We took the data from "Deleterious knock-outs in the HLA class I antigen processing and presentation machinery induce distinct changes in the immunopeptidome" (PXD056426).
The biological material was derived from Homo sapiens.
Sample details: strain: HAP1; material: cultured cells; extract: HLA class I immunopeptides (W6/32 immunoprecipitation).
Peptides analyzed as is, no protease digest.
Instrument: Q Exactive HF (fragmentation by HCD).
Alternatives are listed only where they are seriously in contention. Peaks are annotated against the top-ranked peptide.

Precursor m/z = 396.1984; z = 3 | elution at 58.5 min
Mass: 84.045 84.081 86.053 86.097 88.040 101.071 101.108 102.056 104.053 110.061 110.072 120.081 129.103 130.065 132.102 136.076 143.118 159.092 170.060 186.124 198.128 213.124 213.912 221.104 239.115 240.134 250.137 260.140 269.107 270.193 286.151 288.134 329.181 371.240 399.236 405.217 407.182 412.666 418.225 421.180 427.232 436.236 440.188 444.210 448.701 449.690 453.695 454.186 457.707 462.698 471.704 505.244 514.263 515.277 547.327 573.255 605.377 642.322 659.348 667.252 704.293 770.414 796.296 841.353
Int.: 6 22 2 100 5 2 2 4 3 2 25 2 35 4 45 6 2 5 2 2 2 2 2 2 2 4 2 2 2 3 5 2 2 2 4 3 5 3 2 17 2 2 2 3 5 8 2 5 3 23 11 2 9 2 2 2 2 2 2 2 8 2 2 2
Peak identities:
132.102  y1 +L
329.181  b3 +KEA
444.210  b4 +D
573.255  b5 +E
704.293  b6 +M
841.353  b7 +H
421.180  b7++
471.704  b8++ +T
240.134  b2-H2O
412.666  b7-NH3++
462.698  b8-H2O++
101.108  a1
221.104  int HT-H2O
239.115  int HT
269.107  int MH
84.045  immonium E-H2O
84.081  immonium K-NH3
86.097  immonium L/I
88.040  immonium D
102.056  immonium E
104.053  immonium M
110.072  immonium H
Call: KEADEMHTLL (0.99)
Precursor error: +2.9 ppm
Bond coverage: 7 of 9
Measured neutral mass: 1185.573 Da
Probable co-eluting peptide: RELDQKTWL, charge 3, m/z 396.89; its peaks: b2 286.151, b3 399.236, b4 514.263, y4 547.327, b5 642.322, b6 770.414